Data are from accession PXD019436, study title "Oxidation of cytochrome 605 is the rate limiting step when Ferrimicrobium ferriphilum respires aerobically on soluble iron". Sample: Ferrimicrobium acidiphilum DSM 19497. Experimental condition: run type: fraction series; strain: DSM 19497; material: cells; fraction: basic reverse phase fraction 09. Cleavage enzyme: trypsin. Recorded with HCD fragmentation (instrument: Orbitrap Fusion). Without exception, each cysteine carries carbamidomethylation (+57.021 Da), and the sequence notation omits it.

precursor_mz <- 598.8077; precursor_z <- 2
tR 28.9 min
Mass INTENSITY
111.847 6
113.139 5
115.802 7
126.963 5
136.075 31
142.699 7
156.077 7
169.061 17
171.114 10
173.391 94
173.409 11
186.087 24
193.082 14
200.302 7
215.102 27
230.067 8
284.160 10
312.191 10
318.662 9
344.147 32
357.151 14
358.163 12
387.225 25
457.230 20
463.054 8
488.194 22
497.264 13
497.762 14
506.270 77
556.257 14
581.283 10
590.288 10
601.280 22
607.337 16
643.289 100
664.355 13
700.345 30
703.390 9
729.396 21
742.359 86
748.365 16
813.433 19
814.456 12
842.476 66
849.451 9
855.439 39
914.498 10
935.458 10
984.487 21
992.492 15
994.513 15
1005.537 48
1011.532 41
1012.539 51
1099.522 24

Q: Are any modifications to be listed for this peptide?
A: No reportable modification.

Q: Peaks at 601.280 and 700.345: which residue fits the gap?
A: The gap comes to 99.065. The residue that fits is valine (V), residue mass 99.068.

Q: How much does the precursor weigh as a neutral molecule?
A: 1195.601 Da, the result of (m/z minus 1.00728) times 2.

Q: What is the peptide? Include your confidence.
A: GQPTLVIMNSH, probability 99%

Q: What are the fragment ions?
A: 156.077 (y1) | 169.061 (b2-NH3) | 186.087 (b2) | 312.191 (internal PTL) | 357.151 (y3) | 488.194 (y4) | 497.762 (y9-NH3++) | 506.270 (y9++) | 590.288 (p-NH3++) | 601.280 (y5) | 700.345 (y6) | 813.433 (y7) | 994.513 (y9-NH3) | 1011.532 (y9) | 1012.539 (y9 13C)

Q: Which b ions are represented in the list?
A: b2.